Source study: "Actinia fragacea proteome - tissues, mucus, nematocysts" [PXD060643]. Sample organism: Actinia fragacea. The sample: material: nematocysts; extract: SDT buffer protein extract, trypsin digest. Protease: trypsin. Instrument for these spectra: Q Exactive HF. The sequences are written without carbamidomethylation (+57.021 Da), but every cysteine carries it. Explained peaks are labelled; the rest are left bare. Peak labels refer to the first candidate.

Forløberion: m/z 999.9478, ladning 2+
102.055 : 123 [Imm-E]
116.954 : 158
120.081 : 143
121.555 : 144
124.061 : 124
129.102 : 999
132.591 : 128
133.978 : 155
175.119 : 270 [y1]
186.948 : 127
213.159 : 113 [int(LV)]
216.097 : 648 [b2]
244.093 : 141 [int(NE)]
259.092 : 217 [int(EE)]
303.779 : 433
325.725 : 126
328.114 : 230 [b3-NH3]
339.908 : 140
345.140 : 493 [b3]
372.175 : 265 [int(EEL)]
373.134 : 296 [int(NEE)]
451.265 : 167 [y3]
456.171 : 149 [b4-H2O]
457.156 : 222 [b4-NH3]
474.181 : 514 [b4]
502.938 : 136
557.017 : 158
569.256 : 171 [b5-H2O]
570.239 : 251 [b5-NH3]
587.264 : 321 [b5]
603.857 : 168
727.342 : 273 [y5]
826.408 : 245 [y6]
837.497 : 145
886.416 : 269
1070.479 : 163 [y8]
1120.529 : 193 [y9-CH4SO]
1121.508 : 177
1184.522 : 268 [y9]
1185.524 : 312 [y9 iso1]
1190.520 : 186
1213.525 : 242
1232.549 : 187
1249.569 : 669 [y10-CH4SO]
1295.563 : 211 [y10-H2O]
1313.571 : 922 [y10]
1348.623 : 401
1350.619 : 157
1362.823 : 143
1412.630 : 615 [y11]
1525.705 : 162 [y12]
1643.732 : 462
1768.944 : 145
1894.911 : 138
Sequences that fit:
* TNEELVENDEVM[Oxidation]EYLR (prob. 0.99)
Modifications: oxidation on M12; Molecular formula: C83H131N21O34S; Calculated monoisotopic mass: 1997.8888 Da; Explained intensity: 60%; Bond coverage: 11 of 15; From protein: Uncharacterized protein LOC116287358 isoform X1 (LOC116287358, A0A6P8H366); Location: 568-583